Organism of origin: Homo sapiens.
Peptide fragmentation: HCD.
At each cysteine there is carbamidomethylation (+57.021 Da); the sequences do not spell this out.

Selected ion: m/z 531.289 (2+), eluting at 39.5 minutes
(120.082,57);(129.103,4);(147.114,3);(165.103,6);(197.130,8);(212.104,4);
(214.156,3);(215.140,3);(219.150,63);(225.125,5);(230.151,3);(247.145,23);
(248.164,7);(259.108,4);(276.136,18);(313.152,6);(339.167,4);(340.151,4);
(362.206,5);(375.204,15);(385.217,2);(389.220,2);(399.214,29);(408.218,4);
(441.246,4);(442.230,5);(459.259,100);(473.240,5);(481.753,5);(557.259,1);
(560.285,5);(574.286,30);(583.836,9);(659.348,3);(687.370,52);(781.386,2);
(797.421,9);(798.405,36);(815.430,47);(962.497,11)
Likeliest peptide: VFQIDPNTK
Est. probability: 99%
Elemental formula: C48H76N12O15 | Share of listed intensity explained: 91% | Stretches of unproven order: none
Fragment annotation:
imm(F) 120.08
y1-18 129.10
y1 147.11
int(PN) 212.10
a2 219.15
y2-18 230.15
b2 247.15
y2 248.16
int(FQ) 276.14
int(PNT) 313.15
y3 362.21
b3 375.20
int(FQI) 389.22
y7-18^2 399.21
y7^2 408.22
y4-18 441.25
y4-17 442.23
y4 459.26
y8-17^2 473.24
y8^2 481.75
y5-17 557.26
y5 574.29
y6 687.37
y7-18 797.42
y7-17 798.41
y7 815.43
y8 962.50